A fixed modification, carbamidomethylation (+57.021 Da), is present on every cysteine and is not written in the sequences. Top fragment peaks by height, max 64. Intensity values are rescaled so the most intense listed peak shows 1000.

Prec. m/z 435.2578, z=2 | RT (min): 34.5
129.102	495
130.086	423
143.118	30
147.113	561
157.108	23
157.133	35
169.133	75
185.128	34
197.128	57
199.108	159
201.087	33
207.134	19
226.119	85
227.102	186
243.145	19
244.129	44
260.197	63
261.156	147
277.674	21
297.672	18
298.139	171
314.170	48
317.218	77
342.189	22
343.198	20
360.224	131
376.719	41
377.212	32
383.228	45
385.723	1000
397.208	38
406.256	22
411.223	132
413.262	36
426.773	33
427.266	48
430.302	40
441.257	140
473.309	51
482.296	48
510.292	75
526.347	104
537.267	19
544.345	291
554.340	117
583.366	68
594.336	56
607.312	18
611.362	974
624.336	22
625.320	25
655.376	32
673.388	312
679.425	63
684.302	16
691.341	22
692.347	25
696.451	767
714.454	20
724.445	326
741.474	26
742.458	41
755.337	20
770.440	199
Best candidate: VPEAIVNK
Match probability: 99%
Calculated monoisotopic mass: 868.5018 Da | Matched intensity: 59% | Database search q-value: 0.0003 | Protein match: Kinesin-like protein KIF20B isoform X1 (LOC113499871, A0A7E5W7P1) | Residues: 998-1005 | Precursor neutral mass: 868.501 Da | Residues the ladder does not order: none
Annotated peaks:
- y1-H2O+, 129.102
- y1-NH3+, 130.086
- y1+, 147.113
- internal-AI-CO, 157.133
- a2+, 169.133
- internal-AI, 185.128
- b2+, 197.128
- internal-PE-CO, 199.108
- internal-EA, 201.087
- internal-PE, 227.102
- y2-H2O+, 243.145
- y2-NH3+, 244.129
- y2+, 261.156
- internal-PEA, 298.139
- internal-EAI, 314.170
- y3-NH3+, 343.198
- y3+, 360.224
- y7-H2O++, 376.719
- y7-NH3++, 377.212
- y7++, 385.723
- b4+, 397.208
- internal-PEAI, 411.223
- y4+, 473.309
- a5+, 482.296
- b5+, 510.292
- y5+, 544.345
- internal-PEAIVN, 624.336
- y6-H2O+, 655.376
- y6+, 673.388
- y7+, 770.440

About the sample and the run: In terms of species, the sample is from Trichoplusia ni. Sample details: strain: High Five cells; material: purified recombinant human UBR4/KCMF1/CALM1 complex with copurified insect proteins; extract: HisTrap affinity and size-exclusion purification. Protease: trypsin. Precursors were fragmented using HCD; instrument: Orbitrap Exploris 480.